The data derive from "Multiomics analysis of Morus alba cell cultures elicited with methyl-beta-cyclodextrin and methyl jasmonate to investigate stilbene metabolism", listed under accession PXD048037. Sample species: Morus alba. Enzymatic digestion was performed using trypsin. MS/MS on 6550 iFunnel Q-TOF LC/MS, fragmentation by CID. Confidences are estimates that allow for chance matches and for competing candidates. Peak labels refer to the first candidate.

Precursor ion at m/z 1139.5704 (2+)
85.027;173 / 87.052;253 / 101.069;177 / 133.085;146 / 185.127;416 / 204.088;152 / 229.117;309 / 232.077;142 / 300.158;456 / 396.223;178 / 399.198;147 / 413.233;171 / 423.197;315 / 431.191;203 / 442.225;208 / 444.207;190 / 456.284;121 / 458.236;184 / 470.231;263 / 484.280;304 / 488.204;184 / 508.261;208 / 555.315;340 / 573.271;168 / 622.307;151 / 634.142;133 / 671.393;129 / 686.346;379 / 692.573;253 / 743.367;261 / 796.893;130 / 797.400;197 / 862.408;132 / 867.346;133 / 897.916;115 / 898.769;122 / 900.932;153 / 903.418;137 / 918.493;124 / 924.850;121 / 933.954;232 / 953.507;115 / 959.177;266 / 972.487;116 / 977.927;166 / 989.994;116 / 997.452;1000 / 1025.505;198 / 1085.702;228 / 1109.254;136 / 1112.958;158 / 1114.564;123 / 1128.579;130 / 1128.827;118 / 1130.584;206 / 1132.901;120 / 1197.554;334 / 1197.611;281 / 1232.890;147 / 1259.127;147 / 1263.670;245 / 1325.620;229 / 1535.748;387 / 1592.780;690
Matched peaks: nothing assigned
Peptide call: unidentified